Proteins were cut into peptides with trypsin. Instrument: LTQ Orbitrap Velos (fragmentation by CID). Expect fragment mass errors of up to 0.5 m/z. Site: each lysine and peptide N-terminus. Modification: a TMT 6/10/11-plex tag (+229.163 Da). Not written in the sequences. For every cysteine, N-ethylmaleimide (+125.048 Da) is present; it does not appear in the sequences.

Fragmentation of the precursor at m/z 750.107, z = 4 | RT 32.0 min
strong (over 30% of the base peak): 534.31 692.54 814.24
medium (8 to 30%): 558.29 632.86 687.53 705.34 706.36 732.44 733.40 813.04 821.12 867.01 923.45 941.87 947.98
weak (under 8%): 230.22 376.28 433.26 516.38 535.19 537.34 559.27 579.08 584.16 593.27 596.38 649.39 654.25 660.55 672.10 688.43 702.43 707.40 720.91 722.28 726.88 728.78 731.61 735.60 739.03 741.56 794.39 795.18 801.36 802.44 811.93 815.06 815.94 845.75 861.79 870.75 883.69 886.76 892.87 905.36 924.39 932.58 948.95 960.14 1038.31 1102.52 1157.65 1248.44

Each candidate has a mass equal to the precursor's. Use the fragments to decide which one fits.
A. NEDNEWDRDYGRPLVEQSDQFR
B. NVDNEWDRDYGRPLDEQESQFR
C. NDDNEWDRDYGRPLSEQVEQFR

The answer is B, NVDNEWDRDYGRPLDEQESQFR. Number of matched b and y ions: 6 for A, 25 for B and 7 for C.

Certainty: near certain, 99%
What each peak is: 814.24: y19+++, 692.54: b15+++, 813.04: y13++, 632.86: y15+++, 687.53: b9++, 923.45: y7+, 558.29: b3+, 821.12: b18+++, 941.87: b21+++, 433.26: y3-NH3+, 801.36: b5+, 924.39: y7+ isotope, 537.34: y4+, 1248.44: y10+, 794.39: y6+, 731.61: y12++, 559.27: b3+ isotope, 802.44: b5+ isotope, 905.36: y7-H2O+